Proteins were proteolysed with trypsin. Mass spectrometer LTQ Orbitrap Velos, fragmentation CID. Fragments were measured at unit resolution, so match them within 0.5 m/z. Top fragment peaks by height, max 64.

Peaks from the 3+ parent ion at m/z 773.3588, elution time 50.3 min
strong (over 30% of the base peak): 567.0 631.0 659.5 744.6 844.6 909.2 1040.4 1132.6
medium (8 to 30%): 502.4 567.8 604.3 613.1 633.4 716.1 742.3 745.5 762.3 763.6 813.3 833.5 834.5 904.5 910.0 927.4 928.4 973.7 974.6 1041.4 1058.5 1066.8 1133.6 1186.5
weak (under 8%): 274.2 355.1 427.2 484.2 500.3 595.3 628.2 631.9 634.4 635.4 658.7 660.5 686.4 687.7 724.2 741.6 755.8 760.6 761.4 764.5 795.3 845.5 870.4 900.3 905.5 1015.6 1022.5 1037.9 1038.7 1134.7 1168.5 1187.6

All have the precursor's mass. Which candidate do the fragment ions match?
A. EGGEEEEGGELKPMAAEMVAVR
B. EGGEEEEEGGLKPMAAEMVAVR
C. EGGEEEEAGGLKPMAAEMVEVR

Choice C, EGGEEEEAGGLKPMAAEMVEVR.

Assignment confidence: almost certain
Ion assignments: 274.2 y2, 355.1 b4-H2O, 484.2 b5-H2O, 502.4 y4, 567.0 y10^2, 631.0 y11^2, 633.4 y5, 634.4 y5 isotope, 716.1 y13^2, 742.3 b7-H2O, 744.6 y14^2, 762.3 y6, 813.3 b8-H2O, 833.5 y7, 834.5 y7 isotope, 844.6 y16^2, 870.4 b9-H2O, 904.5 y8, 905.5 y8 isotope, 909.2 y17^2 or b18^2, 927.4 b10-H2O, 928.4 b10-H2O isotope, 973.7 y18^2, 1058.5 b11, 1066.8 y20^2, 1132.6 y10, 1133.6 y10 isotope, 1168.5 b12-H2O, 1186.5 b12, 1187.6 b12 isotope